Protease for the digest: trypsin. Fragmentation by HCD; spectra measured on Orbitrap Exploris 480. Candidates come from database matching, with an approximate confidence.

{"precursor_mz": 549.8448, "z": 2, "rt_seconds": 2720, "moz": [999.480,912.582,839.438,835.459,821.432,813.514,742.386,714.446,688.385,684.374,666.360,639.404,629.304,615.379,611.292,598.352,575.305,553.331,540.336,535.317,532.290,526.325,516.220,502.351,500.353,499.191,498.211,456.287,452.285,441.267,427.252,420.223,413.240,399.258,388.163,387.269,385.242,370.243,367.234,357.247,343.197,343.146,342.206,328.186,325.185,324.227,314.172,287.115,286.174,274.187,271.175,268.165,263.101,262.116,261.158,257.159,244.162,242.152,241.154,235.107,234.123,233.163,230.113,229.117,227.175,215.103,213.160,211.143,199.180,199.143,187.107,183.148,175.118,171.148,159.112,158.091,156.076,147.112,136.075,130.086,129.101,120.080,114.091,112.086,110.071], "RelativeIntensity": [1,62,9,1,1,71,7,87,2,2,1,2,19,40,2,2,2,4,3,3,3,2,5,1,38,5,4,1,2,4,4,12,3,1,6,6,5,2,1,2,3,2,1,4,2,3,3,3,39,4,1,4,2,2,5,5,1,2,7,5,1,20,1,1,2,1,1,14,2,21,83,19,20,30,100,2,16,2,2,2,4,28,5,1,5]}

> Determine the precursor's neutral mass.
Evaluating 2 × (m/z − 1.00728) gives 1097.675 Da.

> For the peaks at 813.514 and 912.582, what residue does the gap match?
For a gap of 99.068, the match is valine (V), with residue mass 99.068.

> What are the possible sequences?
  SVVVVDLIVR, 99%

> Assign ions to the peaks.
a2: 159.112
y6: 714.446
b2: 187.107
y7: 813.514
y8: 912.582
y5: 615.379
b3: 286.174
y4: 500.353
int(VV-28): 171.148
int(VV): 199.143
y1: 175.118
y3: 387.269
b4: 385.242
y2-17: 257.159
y2: 274.187
int(VVDL): 427.252
int(VDL): 328.186
int(VDLI): 441.267
b3-18: 268.165
int(VVVD): 413.240
int(LI-28): 199.180
int(LI): 227.175
y5-17: 598.352
y3-17: 370.243
y1-17: 158.091
a4: 357.247
int(VD): 215.103
int(DL): 229.117
b4-18: 367.234
imm(R-17): 112.086
int(IV): 213.160

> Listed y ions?
y1, y2, y3, y4, y5, y6, y7 and y8.